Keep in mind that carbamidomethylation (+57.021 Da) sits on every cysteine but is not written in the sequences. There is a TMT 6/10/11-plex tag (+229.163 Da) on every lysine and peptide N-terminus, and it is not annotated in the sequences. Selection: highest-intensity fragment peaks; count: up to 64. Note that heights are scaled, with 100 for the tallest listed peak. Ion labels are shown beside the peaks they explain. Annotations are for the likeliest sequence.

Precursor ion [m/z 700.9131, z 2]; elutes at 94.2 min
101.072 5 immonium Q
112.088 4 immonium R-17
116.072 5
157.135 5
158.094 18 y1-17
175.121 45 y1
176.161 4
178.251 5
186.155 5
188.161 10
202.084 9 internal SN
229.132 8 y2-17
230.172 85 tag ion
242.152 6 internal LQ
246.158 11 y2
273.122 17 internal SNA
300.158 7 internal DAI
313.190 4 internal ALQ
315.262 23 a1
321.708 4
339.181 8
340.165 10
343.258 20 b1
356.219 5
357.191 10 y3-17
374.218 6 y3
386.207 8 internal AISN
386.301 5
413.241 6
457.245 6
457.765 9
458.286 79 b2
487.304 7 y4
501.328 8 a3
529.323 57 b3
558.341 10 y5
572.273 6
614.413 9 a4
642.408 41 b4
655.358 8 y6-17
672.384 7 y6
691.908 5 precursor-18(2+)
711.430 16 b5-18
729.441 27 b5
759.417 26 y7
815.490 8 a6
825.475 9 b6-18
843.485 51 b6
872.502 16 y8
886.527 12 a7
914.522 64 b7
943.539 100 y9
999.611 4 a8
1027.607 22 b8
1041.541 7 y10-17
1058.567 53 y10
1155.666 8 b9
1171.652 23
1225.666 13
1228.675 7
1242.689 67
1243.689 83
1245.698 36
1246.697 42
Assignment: LDAISNALQAR (secure)
Modifications: only the fixed ones
Precursor error: +9.3 ppm
Backbone bonds with an ion: 10 of 10
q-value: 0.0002
Protein's organism: Desulfitobacterium hafniense
Residues the ladder does not order: none

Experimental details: Sampled organism(s): Desulfitobacterium hafniense DCB-2. Sample conditions: strain: DCB-2; material: cells; extract: OFF-Gel peptide fraction; fraction: 07. enzyme=trypsin. These are HCD spectra acquired on Orbitrap Fusion Lumos.